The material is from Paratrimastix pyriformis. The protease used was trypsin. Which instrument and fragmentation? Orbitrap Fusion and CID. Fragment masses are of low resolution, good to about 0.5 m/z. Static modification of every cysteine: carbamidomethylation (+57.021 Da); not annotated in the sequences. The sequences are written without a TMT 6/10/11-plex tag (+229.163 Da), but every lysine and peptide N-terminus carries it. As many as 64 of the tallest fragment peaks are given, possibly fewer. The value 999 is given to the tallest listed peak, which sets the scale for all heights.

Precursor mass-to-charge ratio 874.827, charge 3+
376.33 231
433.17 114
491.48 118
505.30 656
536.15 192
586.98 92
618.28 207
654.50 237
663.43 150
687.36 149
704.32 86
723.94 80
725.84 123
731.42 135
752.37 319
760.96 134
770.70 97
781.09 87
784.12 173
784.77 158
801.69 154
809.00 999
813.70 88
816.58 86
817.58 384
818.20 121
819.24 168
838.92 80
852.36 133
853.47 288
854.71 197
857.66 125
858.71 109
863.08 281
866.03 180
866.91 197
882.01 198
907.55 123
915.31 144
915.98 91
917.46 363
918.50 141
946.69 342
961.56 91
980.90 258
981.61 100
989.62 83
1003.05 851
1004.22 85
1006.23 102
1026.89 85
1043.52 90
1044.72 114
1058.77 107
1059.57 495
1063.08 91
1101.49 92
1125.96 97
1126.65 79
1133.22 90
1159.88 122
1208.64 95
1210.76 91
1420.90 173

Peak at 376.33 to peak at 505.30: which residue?
It works out to 128.97, which fits glutamate (E) (residue mass 129.04).

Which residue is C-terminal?
The residue is lysine (K).

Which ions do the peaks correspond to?
376.33 y1 | 505.30 y2 | 618.28 y3 | 731.42 y4 | 917.46 y6 | 1101.49 y8 | 687.36 b5 | 1208.64 b10 | 654.50 b11(2+) | 1420.90 b12 | 817.58 b14(2+) | 853.47 b15(2+) | 882.01 b16(2+) | 946.69 b17(2+) | 1003.05 b18(2+) | 1059.57 b19(2+) | 1043.52 b9-18 | 752.37 b13-18(2+) | 809.00 b14-18(2+) | 918.50 y6 iso1

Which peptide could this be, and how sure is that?
ATEVGDGTTFVITLAGEILEK (very strong, 99%)